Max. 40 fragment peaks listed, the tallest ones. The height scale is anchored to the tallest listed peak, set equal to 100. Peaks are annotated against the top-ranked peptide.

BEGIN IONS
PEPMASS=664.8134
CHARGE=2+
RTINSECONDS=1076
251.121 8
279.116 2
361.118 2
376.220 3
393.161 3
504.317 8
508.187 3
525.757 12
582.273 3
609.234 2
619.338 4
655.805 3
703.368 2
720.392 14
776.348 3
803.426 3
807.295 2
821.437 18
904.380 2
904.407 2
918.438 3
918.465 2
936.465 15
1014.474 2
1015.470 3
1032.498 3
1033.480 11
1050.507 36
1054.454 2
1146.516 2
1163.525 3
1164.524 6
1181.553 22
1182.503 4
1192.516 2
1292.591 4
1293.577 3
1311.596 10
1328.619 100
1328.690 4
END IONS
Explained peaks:
376.22  y_3
504.32  y_4
619.34  y_5
720.39  y_6
821.44  y_7
936.47  y_8
1050.51  y_9
525.76  y_9^2
1181.55  y_10
279.12  b_2
393.16  b_3
508.19  b_4
609.23  b_5
1054.45  b_9
1182.50  b_10
703.37  y_6-NH3
803.43  y_7-H2O
918.47  y_8-H2O
1032.50  y_9-H2O
1033.48  y_9-NH3
1163.53  y_10-H2O
1164.52  y_10-NH3
582.27  y_10-H2O^2
807.30  b_7-H2O
251.12  a_2
655.81  precursor-H2O^2
1328.62  precursor
361.12  MND internal
Match: FMNDTTDKTQK
Est. probability: 0.99
Mods: none
Calculated monoisotopic mass: 1327.6078 Da
Backbone bonds with an ion: 10 of 10
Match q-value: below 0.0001

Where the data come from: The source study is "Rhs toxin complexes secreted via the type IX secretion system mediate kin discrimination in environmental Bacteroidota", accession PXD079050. Source species: Chryseobacterium nematophagum. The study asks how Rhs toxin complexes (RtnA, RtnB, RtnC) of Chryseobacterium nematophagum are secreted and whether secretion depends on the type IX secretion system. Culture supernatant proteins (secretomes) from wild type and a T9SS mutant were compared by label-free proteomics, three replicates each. Proteolysis was carried out with trypsin. Tandem mass spectra were obtained on timsTOF HT.